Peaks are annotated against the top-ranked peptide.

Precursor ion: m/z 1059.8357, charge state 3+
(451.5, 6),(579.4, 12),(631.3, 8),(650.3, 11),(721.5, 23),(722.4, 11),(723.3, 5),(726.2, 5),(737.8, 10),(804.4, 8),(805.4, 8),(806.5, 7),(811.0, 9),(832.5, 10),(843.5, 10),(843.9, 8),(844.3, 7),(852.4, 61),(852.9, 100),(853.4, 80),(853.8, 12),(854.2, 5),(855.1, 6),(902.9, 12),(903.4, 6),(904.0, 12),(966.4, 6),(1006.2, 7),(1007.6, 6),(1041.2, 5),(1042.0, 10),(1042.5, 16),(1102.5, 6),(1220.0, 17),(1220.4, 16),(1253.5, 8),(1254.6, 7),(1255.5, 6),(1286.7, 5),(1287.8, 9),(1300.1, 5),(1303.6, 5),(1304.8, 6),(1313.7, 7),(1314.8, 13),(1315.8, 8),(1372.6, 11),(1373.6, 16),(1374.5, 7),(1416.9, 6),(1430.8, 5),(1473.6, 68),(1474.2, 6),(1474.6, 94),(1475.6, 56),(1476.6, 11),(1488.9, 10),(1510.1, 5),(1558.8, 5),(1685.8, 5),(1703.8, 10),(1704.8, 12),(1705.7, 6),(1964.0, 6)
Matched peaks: 579.4 y2 +QK(tmtpro) | 650.3 y3 +A | 721.5 y4 +A | 804.4 y12 2+ | 1703.8 y13 +P | 852.9 y13 2+ | 902.9 y14 2+ +T | 1372.6 b9 | 1473.6 b10 +T | 1042.5 b15 2+ | 1300.1 b21 2+ | 1685.8 y13-H2O | 843.5 y13-H2O 2+ | 1220.0 b19-H2O 2+ or b19-NH3 2+ | 722.4 y4 M+1 | 1704.8 y13 M+1
Sequences that fit:
#1 (tmtpro)-SC(cam)GNC(cam)DTC(cam)LTPPETWDGTVAAQK(tmtpro) with an M+1 precursor, moderate, 80%

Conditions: Sample from Streptomyces formicae. Sample conditions: material: whole-cell biomass; medium: SFM agar; time: 5 days growth. Digestion enzyme: trypsin. Instrument used: Orbitrap Eclipse. Fragmentation used: CID. The fragment scans are low resolution (about ±0.5 m/z).